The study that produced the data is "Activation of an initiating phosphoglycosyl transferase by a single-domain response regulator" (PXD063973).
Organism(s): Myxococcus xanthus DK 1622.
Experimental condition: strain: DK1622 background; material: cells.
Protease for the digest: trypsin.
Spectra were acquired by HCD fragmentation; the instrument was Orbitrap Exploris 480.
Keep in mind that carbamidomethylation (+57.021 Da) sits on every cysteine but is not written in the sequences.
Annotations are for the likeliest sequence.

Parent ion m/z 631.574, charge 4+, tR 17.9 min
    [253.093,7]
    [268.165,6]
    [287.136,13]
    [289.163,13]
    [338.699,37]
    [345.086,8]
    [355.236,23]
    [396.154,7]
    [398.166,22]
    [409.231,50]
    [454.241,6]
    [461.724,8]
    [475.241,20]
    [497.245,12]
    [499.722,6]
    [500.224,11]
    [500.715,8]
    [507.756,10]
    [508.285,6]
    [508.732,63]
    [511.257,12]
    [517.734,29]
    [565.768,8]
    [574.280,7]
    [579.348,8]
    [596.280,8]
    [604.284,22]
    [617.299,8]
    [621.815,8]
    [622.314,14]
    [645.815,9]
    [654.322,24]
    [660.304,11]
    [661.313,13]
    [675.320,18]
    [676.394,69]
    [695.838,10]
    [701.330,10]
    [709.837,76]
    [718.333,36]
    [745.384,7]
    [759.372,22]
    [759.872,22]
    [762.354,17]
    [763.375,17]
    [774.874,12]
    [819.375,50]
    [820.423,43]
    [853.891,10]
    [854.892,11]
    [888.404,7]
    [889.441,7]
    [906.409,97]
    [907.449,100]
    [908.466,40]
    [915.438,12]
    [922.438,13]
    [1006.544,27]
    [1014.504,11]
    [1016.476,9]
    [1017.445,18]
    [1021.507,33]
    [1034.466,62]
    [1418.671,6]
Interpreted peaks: 409.231 (y3 +PHR) | 676.394 (y6 +PAV) | 338.699 (y6++) | 454.241 (y9++ +SGS) | 1006.544 (y10 +V) | 922.438 (b10) | 461.724 (b10++) | 1021.507 (b11 +V) | 511.257 (b11++) | 617.299 (b13++ +PD) | 645.815 (b14++ +G) | 1418.671 (b15 +Q) | 709.837 (b15++) | 759.372 (b16++ +V) | 701.330 (b15-NH3++) | 915.438 (b20-H2O++) | 268.165 (int PAV) | 287.136 (int AQS) | 398.166 (int PDGQ) | 759.872 (b16++ iso1)
Best candidate: VGAQSGVAHDVPDGQVVSGSPAVPHR
Confidence: 0.90
Other possibilities: none
Modifications: none
Formula: C107H171N35O36
Calculated mass: 2522.2626 Da
Backbone bonds with an ion: 9 of 25
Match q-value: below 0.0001
Protein: UDP-3-O-acylglucosamine N-acyltransferase (lpxD, Q1D385)
Protein's organism: Myxococcus xanthus
Precursor neutral mass: 2522.267 Da
Order taken from the database: V1-D10, P12-D13, S18-S20, P21-V23, P24-R26
Likely interfering peptide: LLQSGSAEWNR (2+, m/z 630.82): 289.163 (y2) | 355.236 (b3) | 475.241 (y3) | 604.284 (y4) | 675.320 (y5) | 762.354 (y6) | 819.375 (y7) | 906.409 (y8) | 1034.466 (y9)